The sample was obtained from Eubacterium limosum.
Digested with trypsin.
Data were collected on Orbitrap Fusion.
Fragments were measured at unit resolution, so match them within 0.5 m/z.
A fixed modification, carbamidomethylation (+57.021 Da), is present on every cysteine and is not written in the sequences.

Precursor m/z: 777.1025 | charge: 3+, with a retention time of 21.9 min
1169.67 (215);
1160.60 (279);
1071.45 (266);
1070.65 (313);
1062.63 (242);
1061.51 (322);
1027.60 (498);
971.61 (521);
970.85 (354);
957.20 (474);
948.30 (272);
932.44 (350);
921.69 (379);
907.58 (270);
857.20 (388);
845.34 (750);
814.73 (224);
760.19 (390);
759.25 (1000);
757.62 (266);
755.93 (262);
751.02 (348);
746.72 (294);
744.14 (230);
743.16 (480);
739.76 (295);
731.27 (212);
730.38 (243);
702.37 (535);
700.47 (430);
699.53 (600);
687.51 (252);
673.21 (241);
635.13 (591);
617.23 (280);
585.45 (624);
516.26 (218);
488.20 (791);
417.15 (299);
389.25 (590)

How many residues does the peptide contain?
22 amino acid residues.

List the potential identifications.
VFGIVSVSPAIVVESDIEVIEK (99%)

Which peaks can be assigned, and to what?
{"y3": 389.25, "y4": 488.20, "y5": 617.23, "y6": 730.38, "y7": 845.34, "y8": 932.44, "y9": 1061.51, "y10": 1160.60, "y15^2": 814.73, "y17^2": 907.58, "y18^2": 957.20, "b4": 417.15, "b5": 516.26, "b7": 702.37, "b11": 1070.65, "b12": 1169.67, "b12^2": 585.45, "b13^2": 635.13, "b14^2": 699.53, "b15^2": 743.16, "b17^2": 857.20, "b18^2": 921.69, "b19^2": 970.85, "b20^2": 1027.60, "y9 13C": 1062.63}

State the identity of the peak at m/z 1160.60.
m/z 1160.60, ion y10, the last 10 residues (VESDIEVIEK), charge 1+.